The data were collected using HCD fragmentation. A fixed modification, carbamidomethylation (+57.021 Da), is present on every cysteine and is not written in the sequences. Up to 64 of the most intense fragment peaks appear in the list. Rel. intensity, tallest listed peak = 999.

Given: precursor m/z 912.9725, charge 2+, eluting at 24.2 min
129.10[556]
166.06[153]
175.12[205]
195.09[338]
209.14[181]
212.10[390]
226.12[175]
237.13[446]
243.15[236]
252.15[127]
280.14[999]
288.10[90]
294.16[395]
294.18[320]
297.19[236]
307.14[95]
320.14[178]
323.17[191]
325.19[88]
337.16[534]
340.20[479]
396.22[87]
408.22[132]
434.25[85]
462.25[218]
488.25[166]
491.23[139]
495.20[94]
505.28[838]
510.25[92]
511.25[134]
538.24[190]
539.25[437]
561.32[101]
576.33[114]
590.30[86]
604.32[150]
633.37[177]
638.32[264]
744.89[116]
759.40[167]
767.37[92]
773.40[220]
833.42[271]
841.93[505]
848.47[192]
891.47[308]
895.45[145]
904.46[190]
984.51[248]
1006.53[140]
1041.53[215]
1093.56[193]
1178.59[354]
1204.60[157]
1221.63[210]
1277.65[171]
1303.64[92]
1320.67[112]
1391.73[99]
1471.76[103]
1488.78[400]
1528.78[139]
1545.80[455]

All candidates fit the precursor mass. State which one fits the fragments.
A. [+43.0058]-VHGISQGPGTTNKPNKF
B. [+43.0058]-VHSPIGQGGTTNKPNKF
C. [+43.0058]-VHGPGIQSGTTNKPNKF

Answer C: [+43.0058]-VHGPGIQSGTTNKPNKF. Matched b and y fragment ions: 14 for A, 11 for B and 19 for C.

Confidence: near certain, 99%
Annotation: y2 294.18; y3 408.22; y4 505.28; y5 633.37; y7 848.47; y9 1006.53; y10 1093.56; y11 1221.63; y13 1391.73; y14 1488.78; y14 2+ 744.89; y15 1545.80; y15 2+ 773.40; y16 2+ 841.93; b2 280.14; b3 337.16; b5 491.23; b6 604.32; b13 1320.67; y4-NH3 488.25; y11-NH3 1204.60; y14-NH3 1471.76; y15-NH3 1528.78; y16-NH3 2+ 833.42; b13-NH3 1303.64; a2 252.15; a6 576.33; precursor-NH3 2+ 904.46; internal HG 195.09; internal PN 212.10; internal NK 243.15; internal GPGI 325.19; internal NKP 340.20; internal PGIQ 396.22